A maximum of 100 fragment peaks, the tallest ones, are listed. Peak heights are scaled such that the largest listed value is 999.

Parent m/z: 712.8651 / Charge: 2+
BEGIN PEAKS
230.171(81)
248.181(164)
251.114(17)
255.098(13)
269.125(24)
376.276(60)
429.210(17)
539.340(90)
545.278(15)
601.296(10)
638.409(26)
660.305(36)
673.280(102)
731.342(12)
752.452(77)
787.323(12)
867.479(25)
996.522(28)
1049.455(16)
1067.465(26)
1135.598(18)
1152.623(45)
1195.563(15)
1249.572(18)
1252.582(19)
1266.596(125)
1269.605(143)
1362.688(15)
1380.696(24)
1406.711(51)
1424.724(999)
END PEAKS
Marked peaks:
mz,ion
376.276,y1 +K[TMT6plex]
539.340,y2 +Y
638.409,y3 +V
752.452,y4 +N
867.479,y5 +D
996.522,y6 +E
1152.623,y7 +R
429.210,b3 +[Acetyl]-TER
673.280,b5 +ED
787.323,b6 +N
1049.455,b8 +VY
1135.598,y7-17
255.098,b2-18
1424.724,precursor
230.171,tag ion
Peptide: [Acetyl]-TEREDNVYK[TMT6plex] - confident
Modified residues: acetylation on the N-terminus and a TMT 6/10/11-plex tag on K9 | Formula: C58[13C]4H98N15[15N]O22 | Monoisotopic mass: 1423.7146 Da | Precursor mass error: +0.7 ppm | Intensity explained: 69% | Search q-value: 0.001 | Observed mass: 1423.716 Da

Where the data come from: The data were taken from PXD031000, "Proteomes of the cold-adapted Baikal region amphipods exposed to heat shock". Sample conditions: organism: Eulimnogammarus verrucosus; material: whole body; mixed conditions: heat shock (24.6 °C, 24 h), control 6 °C before and after exposition, pooled reference. Protein digestion was performed with trypsin. Mass spectrometer: Q Exactive. The peak lists were processed by MaxQuant, which moves fragments of known charge to their 1+ m/z.